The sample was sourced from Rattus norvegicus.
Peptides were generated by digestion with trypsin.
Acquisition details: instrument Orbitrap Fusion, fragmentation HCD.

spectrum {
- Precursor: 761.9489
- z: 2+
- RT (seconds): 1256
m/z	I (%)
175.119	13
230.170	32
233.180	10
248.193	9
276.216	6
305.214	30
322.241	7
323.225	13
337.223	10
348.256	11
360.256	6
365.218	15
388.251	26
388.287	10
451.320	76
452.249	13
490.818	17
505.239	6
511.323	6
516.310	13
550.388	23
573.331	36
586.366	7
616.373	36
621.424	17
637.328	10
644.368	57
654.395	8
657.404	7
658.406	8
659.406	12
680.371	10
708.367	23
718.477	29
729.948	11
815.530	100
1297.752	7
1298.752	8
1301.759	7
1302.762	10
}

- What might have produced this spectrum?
  [+304.2071]-M[+15.9949]QGAPPAVK[+304.2071] (0.99)

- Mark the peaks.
  305.214  tag ion
365.218  int(PPAV)
451.320  y1
452.249  b1
516.310  b2-CH4SO
550.388  y2
573.331  b3-CH4SO
621.424  y3
637.328  b3
644.368  b4-CH4SO
680.371  a4
708.367  b4
718.477  y4
729.948  precursor-CH4SO 2+
815.530  y5

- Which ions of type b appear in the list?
  b1, b3 and b4.

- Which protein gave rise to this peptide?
  SET binding factor 1 (Sbf1, M0RAP5), residues 524 to 532.

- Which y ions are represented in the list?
  y1, y2, y3, y4 and y5.

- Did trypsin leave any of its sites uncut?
  Missed sites: 0.